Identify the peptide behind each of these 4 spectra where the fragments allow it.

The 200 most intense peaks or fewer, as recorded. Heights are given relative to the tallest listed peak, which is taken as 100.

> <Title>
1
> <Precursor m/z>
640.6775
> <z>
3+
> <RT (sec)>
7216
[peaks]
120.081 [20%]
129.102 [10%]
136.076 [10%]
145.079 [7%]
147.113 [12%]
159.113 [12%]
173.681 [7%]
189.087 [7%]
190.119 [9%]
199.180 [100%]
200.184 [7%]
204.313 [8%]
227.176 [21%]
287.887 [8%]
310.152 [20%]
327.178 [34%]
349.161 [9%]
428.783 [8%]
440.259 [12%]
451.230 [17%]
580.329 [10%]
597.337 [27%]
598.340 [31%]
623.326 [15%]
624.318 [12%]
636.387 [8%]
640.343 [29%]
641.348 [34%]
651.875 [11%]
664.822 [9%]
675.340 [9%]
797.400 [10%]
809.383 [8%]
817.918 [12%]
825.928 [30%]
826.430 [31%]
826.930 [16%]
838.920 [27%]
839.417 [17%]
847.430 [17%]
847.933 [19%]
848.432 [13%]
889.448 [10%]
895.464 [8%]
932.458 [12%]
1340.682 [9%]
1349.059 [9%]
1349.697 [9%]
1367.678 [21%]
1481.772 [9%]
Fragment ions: none
First choice: no confident match

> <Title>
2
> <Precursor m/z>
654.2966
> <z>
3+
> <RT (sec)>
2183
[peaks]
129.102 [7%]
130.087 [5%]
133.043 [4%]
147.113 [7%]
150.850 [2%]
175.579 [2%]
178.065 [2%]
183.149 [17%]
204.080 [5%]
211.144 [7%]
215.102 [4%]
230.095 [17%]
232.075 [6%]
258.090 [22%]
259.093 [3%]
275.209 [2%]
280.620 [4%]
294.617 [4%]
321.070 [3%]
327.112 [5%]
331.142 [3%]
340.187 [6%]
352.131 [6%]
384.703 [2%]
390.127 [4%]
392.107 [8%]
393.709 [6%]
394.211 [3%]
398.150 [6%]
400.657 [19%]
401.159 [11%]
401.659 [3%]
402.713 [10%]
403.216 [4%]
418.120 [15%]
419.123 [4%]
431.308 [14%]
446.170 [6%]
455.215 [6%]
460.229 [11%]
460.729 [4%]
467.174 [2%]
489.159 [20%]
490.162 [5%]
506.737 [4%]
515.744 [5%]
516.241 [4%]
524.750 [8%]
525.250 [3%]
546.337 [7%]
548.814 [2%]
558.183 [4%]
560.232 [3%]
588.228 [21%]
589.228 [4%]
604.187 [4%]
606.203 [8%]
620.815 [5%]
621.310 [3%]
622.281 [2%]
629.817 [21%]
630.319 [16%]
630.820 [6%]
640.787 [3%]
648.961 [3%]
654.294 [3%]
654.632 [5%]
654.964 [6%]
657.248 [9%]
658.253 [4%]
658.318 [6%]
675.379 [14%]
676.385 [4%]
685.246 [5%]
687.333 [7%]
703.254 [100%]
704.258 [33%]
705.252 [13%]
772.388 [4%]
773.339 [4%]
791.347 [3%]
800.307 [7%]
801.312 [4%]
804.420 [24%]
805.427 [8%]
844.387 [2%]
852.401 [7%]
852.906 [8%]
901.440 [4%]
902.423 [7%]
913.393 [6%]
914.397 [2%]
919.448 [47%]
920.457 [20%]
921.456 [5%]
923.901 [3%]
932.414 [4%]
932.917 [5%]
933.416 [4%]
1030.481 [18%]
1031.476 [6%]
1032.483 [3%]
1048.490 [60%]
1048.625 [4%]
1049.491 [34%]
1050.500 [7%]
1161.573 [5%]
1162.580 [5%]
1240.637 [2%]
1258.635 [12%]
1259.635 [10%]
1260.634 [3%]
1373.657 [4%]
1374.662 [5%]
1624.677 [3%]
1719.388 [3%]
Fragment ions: none
First choice: unidentified

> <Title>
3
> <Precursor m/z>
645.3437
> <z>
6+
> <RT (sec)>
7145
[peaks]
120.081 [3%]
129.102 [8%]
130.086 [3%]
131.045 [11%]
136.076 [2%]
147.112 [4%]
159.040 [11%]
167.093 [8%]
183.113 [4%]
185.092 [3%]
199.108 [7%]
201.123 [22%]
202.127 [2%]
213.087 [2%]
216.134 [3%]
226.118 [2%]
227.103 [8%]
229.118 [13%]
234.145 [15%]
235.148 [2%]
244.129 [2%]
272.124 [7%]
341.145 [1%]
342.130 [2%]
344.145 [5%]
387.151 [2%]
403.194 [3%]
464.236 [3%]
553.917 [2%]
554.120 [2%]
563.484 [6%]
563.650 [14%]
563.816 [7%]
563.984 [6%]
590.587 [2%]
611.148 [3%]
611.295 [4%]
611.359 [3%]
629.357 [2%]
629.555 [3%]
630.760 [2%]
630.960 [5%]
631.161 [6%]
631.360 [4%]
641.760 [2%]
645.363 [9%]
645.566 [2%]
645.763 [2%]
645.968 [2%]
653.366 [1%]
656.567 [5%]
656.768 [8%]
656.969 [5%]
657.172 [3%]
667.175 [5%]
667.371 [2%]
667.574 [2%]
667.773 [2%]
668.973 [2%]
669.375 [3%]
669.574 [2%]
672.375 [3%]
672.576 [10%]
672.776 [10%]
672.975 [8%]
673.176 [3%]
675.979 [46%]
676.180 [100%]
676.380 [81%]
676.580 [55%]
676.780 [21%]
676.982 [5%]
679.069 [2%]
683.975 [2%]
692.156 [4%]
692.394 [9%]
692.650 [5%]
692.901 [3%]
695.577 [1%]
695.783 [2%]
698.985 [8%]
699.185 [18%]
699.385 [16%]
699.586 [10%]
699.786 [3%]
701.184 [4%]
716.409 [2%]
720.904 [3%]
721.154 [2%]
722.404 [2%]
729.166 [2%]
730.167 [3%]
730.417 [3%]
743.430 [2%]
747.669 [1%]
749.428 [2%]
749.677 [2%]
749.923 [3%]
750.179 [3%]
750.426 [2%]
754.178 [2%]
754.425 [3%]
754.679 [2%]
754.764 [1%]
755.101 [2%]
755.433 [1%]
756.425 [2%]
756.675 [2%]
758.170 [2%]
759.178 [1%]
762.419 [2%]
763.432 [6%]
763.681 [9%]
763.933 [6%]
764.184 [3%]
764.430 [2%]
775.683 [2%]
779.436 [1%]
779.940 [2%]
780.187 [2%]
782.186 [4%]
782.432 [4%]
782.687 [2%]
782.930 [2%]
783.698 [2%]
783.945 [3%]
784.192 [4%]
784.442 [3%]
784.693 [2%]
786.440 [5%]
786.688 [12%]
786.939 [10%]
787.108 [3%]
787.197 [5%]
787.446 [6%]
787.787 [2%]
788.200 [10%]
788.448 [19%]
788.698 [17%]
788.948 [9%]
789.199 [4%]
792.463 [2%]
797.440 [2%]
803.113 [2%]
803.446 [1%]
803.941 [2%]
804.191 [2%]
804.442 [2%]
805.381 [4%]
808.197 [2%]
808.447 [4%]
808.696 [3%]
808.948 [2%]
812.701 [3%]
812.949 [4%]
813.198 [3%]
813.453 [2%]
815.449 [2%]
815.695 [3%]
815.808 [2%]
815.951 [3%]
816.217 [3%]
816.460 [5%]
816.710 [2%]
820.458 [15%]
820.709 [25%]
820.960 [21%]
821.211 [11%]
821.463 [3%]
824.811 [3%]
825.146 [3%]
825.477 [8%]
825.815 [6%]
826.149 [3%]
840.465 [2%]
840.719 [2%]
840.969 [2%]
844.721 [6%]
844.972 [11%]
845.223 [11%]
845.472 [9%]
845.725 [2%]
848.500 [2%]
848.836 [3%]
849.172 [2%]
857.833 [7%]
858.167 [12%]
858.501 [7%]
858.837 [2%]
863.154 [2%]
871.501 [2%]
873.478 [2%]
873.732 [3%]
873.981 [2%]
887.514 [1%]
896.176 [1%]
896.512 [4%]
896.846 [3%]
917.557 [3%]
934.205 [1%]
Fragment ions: none
First choice: unknown

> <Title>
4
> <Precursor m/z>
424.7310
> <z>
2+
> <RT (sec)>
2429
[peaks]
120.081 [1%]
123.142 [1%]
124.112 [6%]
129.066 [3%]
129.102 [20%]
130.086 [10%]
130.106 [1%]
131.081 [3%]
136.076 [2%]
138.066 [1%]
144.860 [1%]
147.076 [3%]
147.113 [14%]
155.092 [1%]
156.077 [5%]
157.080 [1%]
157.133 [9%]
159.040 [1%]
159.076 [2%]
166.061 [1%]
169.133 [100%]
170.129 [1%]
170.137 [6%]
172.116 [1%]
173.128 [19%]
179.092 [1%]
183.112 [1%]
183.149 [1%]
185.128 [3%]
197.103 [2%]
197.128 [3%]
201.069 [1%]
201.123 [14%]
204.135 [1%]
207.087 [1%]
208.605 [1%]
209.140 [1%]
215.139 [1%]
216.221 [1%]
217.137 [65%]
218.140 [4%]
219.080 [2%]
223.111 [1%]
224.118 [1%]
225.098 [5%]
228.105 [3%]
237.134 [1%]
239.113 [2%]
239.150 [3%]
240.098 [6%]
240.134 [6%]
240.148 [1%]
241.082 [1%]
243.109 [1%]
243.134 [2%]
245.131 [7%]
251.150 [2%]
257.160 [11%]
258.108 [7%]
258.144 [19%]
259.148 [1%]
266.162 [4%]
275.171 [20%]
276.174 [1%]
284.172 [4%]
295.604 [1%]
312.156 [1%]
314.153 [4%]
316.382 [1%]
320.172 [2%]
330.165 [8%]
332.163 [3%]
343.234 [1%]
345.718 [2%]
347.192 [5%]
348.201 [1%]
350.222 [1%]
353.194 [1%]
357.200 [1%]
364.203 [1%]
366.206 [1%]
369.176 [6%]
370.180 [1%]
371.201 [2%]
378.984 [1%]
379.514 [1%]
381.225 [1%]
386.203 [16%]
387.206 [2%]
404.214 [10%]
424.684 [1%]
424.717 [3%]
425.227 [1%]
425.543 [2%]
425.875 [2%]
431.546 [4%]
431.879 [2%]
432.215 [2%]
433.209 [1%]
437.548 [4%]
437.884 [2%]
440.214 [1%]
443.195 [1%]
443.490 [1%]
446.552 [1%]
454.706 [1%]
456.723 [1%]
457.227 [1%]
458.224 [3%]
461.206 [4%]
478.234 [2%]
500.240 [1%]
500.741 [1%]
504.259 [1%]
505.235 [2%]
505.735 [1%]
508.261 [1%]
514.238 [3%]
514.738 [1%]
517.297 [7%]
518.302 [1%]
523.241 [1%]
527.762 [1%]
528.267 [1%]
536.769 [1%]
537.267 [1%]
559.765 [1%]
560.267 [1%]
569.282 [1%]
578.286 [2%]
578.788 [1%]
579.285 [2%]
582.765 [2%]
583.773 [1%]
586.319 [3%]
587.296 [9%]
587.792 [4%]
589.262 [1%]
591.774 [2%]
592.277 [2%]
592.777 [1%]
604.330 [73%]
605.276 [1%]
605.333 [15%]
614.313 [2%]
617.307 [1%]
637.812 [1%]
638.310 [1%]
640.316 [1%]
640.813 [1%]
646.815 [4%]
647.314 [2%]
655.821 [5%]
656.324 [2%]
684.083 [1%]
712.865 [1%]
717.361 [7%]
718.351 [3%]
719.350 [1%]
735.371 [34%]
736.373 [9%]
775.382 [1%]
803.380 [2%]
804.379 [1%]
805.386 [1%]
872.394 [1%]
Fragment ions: 147.113 is y1, 275.171 is y2, 404.214 is y3, 517.297 is y4, 604.330 is y5, 735.371 is y6, 245.131 is b2, 332.163 is b3, 129.102 is y1-H2O, 130.086 is y1-NH3, 257.160 is y2-H2O, 258.144 is y2-NH3, 386.203 is y3-H2O, 586.319 is y5-H2O, 717.361 is y6-H2O, 314.153 is b3-H2O, 217.137 is a2, 173.128 is internal SL-CO, 183.112 is internal SL-H2O, 201.069 is internal MS-H2O, 201.123 is internal SL, 215.139 is internal LE-CO, 219.080 is internal MS, 240.098 is internal EQ-H2O, 243.134 is internal LE, 258.108 is internal EQ, 312.156 is internal SLE-H2O, 330.165 is internal SLE, 458.224 is internal SLEQ, 461.206 is internal MSLE, 130.106 is y1-H2O iso1, 218.140 is a2 iso1, 259.148 is y2-NH3 iso1, 276.174 is y2 iso1, 387.206 is y3-H2O iso1, 518.302 is y4 iso1, 605.333 is y5 iso1, 736.373 is y6 iso1
First choice: LMSLEQK [probable]
Calculated mass: 847.4473 Da
Precursor error: +0.1 ppm
Backbone bonds with an ion: 6 of 6
Taxon: Trichoplusia ni

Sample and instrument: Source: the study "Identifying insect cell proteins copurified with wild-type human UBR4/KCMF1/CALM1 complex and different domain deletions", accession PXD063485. Sampled organism(s): Trichoplusia ni. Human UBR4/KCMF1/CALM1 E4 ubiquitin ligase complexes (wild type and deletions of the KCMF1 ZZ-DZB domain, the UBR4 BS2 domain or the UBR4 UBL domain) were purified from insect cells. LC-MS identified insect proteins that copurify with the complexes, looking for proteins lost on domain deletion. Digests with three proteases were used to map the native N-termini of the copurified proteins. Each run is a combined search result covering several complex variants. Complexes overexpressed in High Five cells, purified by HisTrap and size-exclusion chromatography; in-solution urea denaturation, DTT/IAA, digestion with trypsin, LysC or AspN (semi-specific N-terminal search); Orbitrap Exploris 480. Conditions of this sample: strain: High Five cells; material: purified recombinant human UBR4/KCMF1/CALM1 complex with copurified insect proteins; extract: HisTrap affinity and size-exclusion purification. The protease used was trypsin. The peptide ions were fragmented by HCD; the mass spectrometer was Orbitrap Exploris 480.